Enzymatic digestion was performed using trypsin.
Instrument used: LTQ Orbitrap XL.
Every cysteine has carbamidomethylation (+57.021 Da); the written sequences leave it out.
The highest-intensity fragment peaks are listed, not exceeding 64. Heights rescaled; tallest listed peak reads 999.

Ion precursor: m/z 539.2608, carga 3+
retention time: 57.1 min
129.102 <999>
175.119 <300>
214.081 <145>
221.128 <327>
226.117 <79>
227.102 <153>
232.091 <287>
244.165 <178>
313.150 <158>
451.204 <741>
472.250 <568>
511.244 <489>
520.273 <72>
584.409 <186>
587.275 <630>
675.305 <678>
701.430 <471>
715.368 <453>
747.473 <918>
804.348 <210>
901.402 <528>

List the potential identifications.
RSLDDKPEYSYSR
P(correct): 99%

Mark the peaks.
451.204 -> y7^2 | 675.305 -> y5 | 587.275 -> b5 | 472.250 -> b4 | 901.402 -> y7 | 715.368 -> b6 | 175.119 -> y1 | 804.348 -> y6 | 227.102 -> internal-PE

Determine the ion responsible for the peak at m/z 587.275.
At m/z 587.275 the ion is b5, which denotes the first 5 residues (RSLDD), charge 1+.

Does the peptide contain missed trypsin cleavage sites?
Missed after R1; count 1.

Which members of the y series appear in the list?
y1, y5, y6 and y7.

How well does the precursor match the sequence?
The calculated m/z equals 539.2619; accordingly, the error equals -2.0 ppm.